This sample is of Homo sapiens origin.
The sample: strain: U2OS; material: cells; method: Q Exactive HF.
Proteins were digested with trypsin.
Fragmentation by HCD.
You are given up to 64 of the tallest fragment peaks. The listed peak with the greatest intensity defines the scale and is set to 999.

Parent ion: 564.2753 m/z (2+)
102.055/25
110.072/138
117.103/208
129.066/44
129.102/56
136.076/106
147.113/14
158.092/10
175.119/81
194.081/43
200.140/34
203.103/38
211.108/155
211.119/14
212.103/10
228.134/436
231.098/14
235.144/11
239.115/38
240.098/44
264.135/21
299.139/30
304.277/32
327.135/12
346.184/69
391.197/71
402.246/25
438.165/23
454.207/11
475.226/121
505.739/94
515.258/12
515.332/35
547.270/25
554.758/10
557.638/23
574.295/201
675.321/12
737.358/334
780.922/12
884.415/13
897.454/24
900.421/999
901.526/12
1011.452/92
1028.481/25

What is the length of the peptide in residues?
The peptide has 9 residues.

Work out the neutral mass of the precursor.
From (m/z − 1.00728) × 2 we get 1126.536 Da.

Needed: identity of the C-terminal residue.
Arginine, R.

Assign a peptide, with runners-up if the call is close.
#1 VQYYVENGR - almost certain

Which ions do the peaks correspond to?
102.06 immonium E; 136.08 immonium Y; 158.09 y1-NH3; 175.12 y1; 200.14 a2; 211.11 b2-NH3; 228.13 b2; 299.14 YY-CO internal; 327.14 YY internal; 346.18 y3; 391.20 b3; 475.23 y4; 505.74 y8-H2O 2+; 574.30 y5; 737.36 y6; 900.42 y7; 1011.45 y8-NH3; 1028.48 y8

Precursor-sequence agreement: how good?
Referenced to the computed m/z of 564.2776, the error is -4.1 ppm.